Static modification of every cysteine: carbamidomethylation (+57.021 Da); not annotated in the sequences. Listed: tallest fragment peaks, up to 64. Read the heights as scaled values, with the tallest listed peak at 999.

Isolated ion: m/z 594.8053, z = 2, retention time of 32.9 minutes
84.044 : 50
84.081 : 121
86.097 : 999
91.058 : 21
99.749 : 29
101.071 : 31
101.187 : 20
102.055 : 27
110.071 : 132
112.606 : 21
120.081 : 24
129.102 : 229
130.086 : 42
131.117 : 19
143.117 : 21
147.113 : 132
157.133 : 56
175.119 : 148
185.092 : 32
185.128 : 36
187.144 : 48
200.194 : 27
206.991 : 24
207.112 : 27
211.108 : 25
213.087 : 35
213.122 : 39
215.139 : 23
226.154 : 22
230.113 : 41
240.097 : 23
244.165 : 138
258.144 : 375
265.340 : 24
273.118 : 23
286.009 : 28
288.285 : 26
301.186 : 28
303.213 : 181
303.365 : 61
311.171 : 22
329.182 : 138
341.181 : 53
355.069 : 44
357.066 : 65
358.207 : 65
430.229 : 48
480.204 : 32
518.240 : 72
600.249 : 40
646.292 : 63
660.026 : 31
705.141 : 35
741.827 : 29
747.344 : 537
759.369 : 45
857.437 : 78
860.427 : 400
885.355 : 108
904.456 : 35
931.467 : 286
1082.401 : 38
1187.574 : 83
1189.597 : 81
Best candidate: SGLALTQCNPK
Assignment confidence: 99%
PTMs: only the fixed ones
Precursor mass error: -0.7 ppm
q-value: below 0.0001
Protein match: BRO1 domain-containing protein (G4V6A5)
Neutral mass: 1187.596 Da
Order taken from the database: S1-L3
Ion assignments: 84.044 is immonium Q-NH3 | 84.081 is immonium K-NH3 | 86.097 is immonium L/I | 101.071 is immonium Q | 129.102 is y1-H2O | 130.086 is y1-NH3 | 147.113 is y1 | 157.133 is int LA-CO | 185.128 is int LA | 187.144 is int LT-CO | 215.139 is int LT | 226.154 is y2-H2O | 230.113 is int TQ | 244.165 is y2 | 258.144 is b3 | 301.186 is a4 | 311.171 is b4-H2O | 329.182 is b4 | 341.181 is y3-NH3 | 358.207 is y3 | 518.240 is y4 | 646.292 is y5 | 747.344 is y6 | 860.427 is y7 | 931.467 is y8

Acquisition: Source species: Schistosoma mansoni. Sample details: material: esophageal fragment of adult worm; time: adult, 45 days after mouse infection. Proteolysis was carried out with trypsin. These spectra were measured on Q Exactive HF.